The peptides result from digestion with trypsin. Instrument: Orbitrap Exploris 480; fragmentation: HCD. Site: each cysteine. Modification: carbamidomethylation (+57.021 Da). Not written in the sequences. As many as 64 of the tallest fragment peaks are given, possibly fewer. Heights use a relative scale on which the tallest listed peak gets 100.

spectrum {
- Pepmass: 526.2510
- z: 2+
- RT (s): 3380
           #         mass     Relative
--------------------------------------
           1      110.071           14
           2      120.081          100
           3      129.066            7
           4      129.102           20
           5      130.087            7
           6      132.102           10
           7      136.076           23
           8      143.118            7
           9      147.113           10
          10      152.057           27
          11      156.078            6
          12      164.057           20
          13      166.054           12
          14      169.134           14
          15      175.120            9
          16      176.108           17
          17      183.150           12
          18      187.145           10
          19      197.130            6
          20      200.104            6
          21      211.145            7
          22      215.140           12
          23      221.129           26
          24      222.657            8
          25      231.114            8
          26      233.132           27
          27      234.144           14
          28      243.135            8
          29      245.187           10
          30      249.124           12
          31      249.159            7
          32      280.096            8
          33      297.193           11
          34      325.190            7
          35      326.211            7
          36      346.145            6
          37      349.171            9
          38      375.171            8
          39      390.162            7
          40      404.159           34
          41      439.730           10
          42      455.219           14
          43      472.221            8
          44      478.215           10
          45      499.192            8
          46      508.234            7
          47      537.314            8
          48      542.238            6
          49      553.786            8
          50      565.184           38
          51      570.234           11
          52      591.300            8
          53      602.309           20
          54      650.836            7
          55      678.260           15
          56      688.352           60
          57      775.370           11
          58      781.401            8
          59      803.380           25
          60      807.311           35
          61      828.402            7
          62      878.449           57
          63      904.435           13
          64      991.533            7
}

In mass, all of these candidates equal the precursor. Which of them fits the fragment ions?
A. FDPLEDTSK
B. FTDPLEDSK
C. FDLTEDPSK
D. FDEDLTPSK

B, FTDPLEDSK. A count of matched b and y ions gives 3 for A, 9 for B, 3 for C and 3 for D.

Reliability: confident, 99%
Fragment ions: 120.081 immonium F | 688.352 y(6) | 221.129 a(2) | 803.380 y(7) | 129.102 y(1)-H2O | 234.144 y(2) | 904.435 y(8) | 249.124 b(2) | 478.215 y(4) | 147.113 y(1) | 349.171 y(3) | 591.300 y(5) | 231.114 b(2)-H2O | 130.087 y(1)-NH3 | 346.145 b(3)-H2O